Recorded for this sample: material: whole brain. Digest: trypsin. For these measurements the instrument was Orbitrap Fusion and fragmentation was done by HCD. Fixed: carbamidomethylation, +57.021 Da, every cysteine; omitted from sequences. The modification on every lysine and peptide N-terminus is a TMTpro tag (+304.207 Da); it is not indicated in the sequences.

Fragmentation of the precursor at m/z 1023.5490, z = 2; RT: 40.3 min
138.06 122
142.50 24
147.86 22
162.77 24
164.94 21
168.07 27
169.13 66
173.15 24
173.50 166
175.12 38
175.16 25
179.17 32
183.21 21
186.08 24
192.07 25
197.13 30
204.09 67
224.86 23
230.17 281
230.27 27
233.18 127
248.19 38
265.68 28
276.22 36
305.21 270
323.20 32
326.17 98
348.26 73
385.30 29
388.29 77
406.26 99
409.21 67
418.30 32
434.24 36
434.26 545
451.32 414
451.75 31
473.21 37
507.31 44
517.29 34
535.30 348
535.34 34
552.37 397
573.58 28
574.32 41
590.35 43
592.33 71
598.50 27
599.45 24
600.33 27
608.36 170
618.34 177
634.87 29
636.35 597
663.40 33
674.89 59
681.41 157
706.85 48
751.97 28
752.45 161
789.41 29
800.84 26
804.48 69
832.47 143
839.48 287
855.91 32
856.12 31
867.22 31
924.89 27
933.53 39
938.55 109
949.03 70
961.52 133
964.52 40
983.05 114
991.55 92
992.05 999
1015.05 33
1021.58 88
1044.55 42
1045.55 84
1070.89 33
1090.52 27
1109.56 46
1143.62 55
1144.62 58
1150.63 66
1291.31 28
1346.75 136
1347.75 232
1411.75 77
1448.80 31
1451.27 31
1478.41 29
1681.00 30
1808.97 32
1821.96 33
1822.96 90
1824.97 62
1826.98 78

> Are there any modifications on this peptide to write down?
Yes. To be listed: oxidation on M7.

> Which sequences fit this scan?
ETTPVEM[+15.9949]VSAETK - confident

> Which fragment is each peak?
int(PV-CO) 169.13, int(PV) 197.13, whole tag 305.21, int(PVE) 326.17, a1 406.26, b1 434.26, y1 451.32, int(PVEM[+15.9949]) 473.21, a2 507.31, b2-H2O 517.29, b2 535.30, y2-NH3 535.34, y2 552.37, a3 608.36, b3-H2O 618.34, b3 636.35, y3-H2O 663.40, y3 681.41, y4 752.45, a5 804.48, b5 832.47, y5 839.48, a6 933.53, y6 938.55, b6 961.52, p-CH4SO²⁺ 991.55, y7-CH4SO 1021.58, b7-CH4SO 1044.55, b8-CH4SO 1143.62, b8-CH4SO isotope 1144.62, y8-CH4SO 1150.63, y10-CH4SO 1346.75

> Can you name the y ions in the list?
y1, y2, y3, y4, y5 and y6.